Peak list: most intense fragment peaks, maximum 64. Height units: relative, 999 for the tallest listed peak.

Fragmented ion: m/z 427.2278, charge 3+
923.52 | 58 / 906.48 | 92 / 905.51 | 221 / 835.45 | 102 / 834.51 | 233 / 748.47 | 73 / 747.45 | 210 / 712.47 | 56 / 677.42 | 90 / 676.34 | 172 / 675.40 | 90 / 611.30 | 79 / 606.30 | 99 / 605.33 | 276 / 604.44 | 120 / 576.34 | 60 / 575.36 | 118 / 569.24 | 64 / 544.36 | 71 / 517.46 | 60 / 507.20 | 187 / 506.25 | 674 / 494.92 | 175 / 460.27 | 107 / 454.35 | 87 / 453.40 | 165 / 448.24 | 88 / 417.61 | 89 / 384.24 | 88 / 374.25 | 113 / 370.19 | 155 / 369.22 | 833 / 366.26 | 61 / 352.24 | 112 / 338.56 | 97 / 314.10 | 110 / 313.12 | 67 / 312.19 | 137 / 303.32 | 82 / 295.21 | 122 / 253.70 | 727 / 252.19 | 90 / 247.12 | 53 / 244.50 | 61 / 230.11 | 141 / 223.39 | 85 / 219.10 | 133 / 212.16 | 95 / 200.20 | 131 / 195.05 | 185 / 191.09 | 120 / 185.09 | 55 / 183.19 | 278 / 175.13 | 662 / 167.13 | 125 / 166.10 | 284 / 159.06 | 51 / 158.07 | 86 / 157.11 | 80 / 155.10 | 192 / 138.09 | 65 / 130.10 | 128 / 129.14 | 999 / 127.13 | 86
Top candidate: KVM(ox)ASAAVHGHR
Conf.: near certain
Mods: oxidation on M3; Molecular formula: C53H90N20O15S; Precursor mass error: +0.0 ppm; Matched intensity: 55%; Cleavages seen: 9 of 11; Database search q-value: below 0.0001; Measured neutral mass: 1278.662 Da; Order taken from the database: K1-M3
Assignments: 158.07 [y1-17]; 175.13 [y1]; 185.09 [y3^2]; 200.20 [a2]; 253.70 [y4^2]; 295.21 [y2-17]; 312.19 [y2]; 338.56 [y6^2 or b7^2]; 369.22 [y3]; 370.19 [y3 iso1]; 374.25 [y7^2]; 453.40 [y9^2]; 506.25 [y4]; 507.20 [y4 iso1]; 544.36 [b11-18^2]; 604.44 [b6]; 605.33 [y5]; 606.30 [y5 iso1]; 675.40 [b7]; 676.34 [y6]; 677.42 [y6 iso1]; 747.45 [y7]; 748.47 [y7 iso1]; 834.51 [y8]; 835.45 [y8 iso1]; 905.51 [y9]; 906.48 [y9 iso1]

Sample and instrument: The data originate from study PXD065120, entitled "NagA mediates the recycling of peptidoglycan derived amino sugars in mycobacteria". The sample analysed here came from Mycolicibacterium smegmatis. Conditions of this sample: material: whole cells; medium: Middlebrook 7H9; time: mid-exponential phase (OD600 0.8); genotype: nagA deletion mutant. The protein sample was treated with trypsin for digestion. The spectra were recorded on Orbitrap Fusion. Expect fragment mass errors of up to 0.5 m/z.